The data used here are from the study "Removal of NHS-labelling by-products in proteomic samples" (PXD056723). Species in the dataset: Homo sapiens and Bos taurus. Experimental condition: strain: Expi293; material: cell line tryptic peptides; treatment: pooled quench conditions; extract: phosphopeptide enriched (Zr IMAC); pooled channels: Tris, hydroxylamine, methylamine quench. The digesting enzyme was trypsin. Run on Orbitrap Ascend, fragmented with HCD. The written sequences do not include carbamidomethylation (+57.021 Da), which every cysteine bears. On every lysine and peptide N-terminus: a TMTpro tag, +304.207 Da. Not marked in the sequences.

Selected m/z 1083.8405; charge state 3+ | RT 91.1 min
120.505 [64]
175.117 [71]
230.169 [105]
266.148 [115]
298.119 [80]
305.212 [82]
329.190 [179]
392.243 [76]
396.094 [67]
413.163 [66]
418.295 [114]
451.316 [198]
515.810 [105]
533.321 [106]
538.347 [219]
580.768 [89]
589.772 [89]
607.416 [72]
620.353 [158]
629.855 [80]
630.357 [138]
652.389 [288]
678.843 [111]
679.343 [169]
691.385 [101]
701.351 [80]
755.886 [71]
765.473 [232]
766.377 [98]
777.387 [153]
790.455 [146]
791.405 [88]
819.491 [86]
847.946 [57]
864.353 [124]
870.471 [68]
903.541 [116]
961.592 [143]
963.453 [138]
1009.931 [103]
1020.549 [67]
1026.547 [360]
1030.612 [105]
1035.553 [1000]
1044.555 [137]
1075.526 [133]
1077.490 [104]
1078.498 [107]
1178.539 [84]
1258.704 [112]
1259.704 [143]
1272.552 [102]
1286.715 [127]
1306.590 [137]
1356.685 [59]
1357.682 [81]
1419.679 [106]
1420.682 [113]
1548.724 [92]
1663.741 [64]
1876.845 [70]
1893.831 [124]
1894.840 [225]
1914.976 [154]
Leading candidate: IDEDGENTQIEDTEPMS[+79.9663]PVLNSK, 65%; or LDEDGENTQIEDTEPMS[+79.9663]PVLNSK, 30%
I/L variants: identical fragment masses.
Precursor neutral mass: 3248.500 Da
Labelled peaks under the best match: intact tag (305.21), int. PMS[+79.9663] (396.09), b1 (418.30), y1 (451.32), y7-H3PO4++ (515.81), b2 (533.32), y2 (538.35), y9-H3PO4++ (629.86), y3 (652.39), y9++ (678.84), y9++ isotope (679.34), y4 (765.47), b4 (777.39), y6 (961.59), b6 (963.45), y7-H3PO4 (1030.61), b7 (1077.49), y16-NH3++ (1078.50), b8 (1178.54), y9-H3PO4 (1258.70), y9-H3PO4 isotope (1259.70), b9 (1306.59), y9 (1356.69), y9 isotope (1357.68), b10 (1419.68), b10 isotope (1420.68), b11 (1548.72), b12 (1663.74), b14 (1893.83), b14 isotope (1894.84)